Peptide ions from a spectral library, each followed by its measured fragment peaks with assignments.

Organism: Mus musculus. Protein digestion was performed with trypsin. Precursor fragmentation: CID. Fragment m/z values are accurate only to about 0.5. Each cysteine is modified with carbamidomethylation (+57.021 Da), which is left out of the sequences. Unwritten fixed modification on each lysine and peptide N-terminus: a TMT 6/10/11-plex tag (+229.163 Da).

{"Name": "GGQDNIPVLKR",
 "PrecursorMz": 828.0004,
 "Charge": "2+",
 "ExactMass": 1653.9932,
 "peaks": [[442.02, 5], [472.30, 5, "b3"], [532.37, 3, "y2"], [534.99, 10, "y7²⁺"], [555.15, 7], [587.18, 36, "b4"], [588.21, 7, "b4 iso1"], [701.31, 9, "b5"], [702.34, 4, "b5 iso1"], [726.28, 100, "y4-H2O"], [727.35, 41, "y4-H2O iso1"], [728.34, 9], [740.67, 8], [741.56, 8], [749.17, 10], [750.11, 26], [751.09, 5], [768.59, 3], [774.54, 3], [778.69, 4], [781.65, 3], [785.92, 8], [786.59, 4], [787.46, 5], [789.42, 3], [791.56, 8], [792.52, 5], [793.76, 30], [794.54, 65], [795.65, 14], [796.57, 27], [798.07, 40], [799.02, 8], [800.22, 5], [801.19, 3], [802.19, 3], [804.24, 3], [805.36, 9], [806.25, 5], [807.01, 9], [808.25, 11], [809.34, 8], [810.56, 14], [811.34, 5], [814.25, 18, "b6"], [815.26, 6, "b6 iso1"], [817.32, 6], [818.27, 7], [819.16, 12, "parent-H2O²⁺"], [931.36, 4], [954.42, 4, "y6"], [1051.43, 4], [1052.40, 3], [1068.46, 29, "y7"], [1069.55, 14, "y7 iso1"], [1116.75, 3], [1117.56, 4], [1480.57, 6], [1481.59, 4], [1496.56, 4], [1497.54, 7], [1498.54, 7], [1499.60, 6], [1500.54, 5]]}
Match confidence: 0.98